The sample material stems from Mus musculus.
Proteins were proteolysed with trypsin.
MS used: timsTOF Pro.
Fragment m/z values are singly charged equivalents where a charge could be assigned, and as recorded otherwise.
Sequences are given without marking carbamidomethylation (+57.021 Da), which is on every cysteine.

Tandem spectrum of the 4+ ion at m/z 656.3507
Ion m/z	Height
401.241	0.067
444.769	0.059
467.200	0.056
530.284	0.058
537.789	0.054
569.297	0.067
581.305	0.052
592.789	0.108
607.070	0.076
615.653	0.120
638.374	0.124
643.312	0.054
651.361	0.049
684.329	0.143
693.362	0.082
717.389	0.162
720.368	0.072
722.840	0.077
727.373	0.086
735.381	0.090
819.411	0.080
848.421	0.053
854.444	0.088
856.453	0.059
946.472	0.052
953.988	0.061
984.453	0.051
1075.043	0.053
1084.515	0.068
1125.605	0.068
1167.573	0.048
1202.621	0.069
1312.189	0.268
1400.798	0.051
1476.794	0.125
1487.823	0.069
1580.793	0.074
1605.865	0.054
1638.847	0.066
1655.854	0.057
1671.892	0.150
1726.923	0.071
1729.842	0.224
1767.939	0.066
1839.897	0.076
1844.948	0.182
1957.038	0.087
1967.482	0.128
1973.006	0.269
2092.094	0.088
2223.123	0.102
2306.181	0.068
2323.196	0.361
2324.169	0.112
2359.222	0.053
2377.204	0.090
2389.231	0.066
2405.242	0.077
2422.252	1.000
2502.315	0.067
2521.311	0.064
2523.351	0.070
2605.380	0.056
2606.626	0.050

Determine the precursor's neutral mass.
2621.374 Da, where the mass equals 4 times (m/z − 1.00728).

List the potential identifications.
- TVVTEHTLHQHTISALHWSPTVK [99%]

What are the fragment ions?
b4 = 401.241, b5 = 530.284, y15^3 = 581.305, b12-NH3^2 = 684.329, y6 = 717.389, b15-H2O^2 = 819.411, y7 = 854.444, y10 = 1125.605, y21-H2O^2 = 1202.621, y13 = 1476.794, b15-NH3 = 1638.847, b15 = 1655.854, b18 = 2092.094, y20-NH3 = 2306.181, y20 = 2323.196, b21-H2O = 2359.222, b21 = 2377.204, y21-NH3 = 2405.242, y21 = 2422.252, y22 = 2521.311

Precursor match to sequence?
Calc. m/z 656.3501, error +0.9 ppm.